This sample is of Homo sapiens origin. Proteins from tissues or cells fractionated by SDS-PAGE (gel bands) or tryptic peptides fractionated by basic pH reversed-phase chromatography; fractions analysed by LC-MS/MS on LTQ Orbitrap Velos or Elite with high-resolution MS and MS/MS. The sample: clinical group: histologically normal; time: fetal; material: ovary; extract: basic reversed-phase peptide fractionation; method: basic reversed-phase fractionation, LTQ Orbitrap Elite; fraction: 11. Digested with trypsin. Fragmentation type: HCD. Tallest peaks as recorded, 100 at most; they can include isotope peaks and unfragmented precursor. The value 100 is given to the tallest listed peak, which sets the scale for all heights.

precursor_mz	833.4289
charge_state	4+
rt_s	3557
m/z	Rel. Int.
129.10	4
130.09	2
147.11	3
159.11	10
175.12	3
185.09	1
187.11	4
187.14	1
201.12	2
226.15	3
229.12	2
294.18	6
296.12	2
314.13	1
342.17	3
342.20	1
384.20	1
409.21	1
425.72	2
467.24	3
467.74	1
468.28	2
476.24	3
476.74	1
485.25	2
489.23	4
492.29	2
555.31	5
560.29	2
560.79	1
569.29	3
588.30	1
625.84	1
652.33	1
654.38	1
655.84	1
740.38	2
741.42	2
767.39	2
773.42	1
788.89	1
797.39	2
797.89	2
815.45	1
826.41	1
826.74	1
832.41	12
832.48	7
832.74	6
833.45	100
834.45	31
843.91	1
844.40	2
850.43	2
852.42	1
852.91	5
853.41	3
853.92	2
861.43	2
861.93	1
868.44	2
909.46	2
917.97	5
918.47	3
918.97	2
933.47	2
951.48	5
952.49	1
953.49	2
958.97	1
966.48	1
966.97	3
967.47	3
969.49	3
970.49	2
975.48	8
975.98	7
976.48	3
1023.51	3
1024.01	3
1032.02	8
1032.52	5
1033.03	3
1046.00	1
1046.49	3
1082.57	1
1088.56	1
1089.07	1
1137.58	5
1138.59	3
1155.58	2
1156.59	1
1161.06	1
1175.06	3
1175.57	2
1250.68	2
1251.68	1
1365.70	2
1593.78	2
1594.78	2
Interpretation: SVPKEISPDTTLLDLQNNDISELRKDDFK (secure)
Molecular formula: C144H236N38O52; Bond coverage: 18 of 28; Protein match: Biglycan (BGN, P21810); Taxon: Homo sapiens; Neutral mass: 3329.686 Da; Order not shown by the fragments: S1-V2, P3-I6, P8-D9, S21-R24, K25-D26
Peak identities: 147.11 [y1]; 294.18 [y2]; 409.21 [y3]; 652.33 [y5]; 1137.58 [y9]; 569.29 [y9++]; 1250.68 [y10]; 625.84 [y10++]; 1365.70 [y11]; 740.38 [y12++]; 1593.78 [y13]; 797.39 [y13++]; 861.43 [y14++]; 917.97 [y15++]; 975.48 [y16++]; 1032.02 [y17++]; 1088.56 [y18++]; 187.11 [b2]; 654.38 [b6]; 741.42 [b7]; 953.49 [b9]; 1155.58 [b11]; 129.10 [y1-H2O]; 130.09 [y1-NH3]; 560.29 [y9-H2O++]; 788.89 [y13-NH3++]; 852.42 [y14-H2O++]; 852.91 [y14-NH3++]; 909.46 [y15-NH3++]; 966.48 [y16-H2O++]; 966.97 [y16-NH3++]; 1023.51 [y17-NH3++]; 159.11 [a2]; 185.09 [int SP]; 201.12 [int IS]; 226.15 [int PK]; 229.12 [int LD]; 296.12 [int PDT-H2O]; 314.13 [int PDT]; 342.20 [int LLD]; 468.28 [int PKEI]; 555.31 [int PKEIS]; 560.79 [y9-H2O++ M+1]; 797.89 [y13++ M+1]; 853.41 [y14-NH3++ M+1]; 853.92 [y14-NH3++ M+2]; 861.93 [y14++ M+1]; 918.47 [y15++ M+1]; 918.97 [y15++ M+2]; 967.47 [y16-NH3++ M+1]; 975.98 [y16++ M+1]; 976.48 [y16++ M+2]; 1024.01 [y17-NH3++ M+1]; 1032.52 [y17++ M+1]; 1033.03 [y17++ M+2]; 1089.07 [y18++ M+1]; 1138.59 [y9 M+1]; 1156.59 [b11 M+1]; 1251.68 [y10 M+1]; 1594.78 [y13 M+1]